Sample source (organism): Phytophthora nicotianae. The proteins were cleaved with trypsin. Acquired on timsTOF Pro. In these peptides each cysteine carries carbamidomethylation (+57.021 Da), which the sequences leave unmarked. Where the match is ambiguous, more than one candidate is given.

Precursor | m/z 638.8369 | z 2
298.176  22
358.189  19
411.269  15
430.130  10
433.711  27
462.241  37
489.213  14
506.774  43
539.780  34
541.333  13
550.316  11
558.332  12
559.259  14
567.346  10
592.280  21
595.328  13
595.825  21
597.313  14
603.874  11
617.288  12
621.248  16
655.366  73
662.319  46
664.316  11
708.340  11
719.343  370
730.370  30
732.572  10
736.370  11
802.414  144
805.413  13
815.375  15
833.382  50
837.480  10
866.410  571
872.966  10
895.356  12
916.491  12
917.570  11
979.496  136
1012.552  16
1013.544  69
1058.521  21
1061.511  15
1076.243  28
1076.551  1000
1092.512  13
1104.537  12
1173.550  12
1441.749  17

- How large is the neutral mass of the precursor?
  In daltons, 1275.659, from (m/z − 1.00728) × 2.

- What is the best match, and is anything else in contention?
  SLPLFGAEM[Oxidation]APK 95%

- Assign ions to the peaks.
  1076.55 -> y10; 866.41 -> y8; 719.34 -> y7; 802.41 -> y8-CH4SO; 979.50 -> y9; 662.32 -> y6; 462.24 -> y4; 433.71 -> y8^2; 298.18 -> b3; 1012.55 -> y10-CH4SO; 595.33 -> y11^2; 558.33 -> b5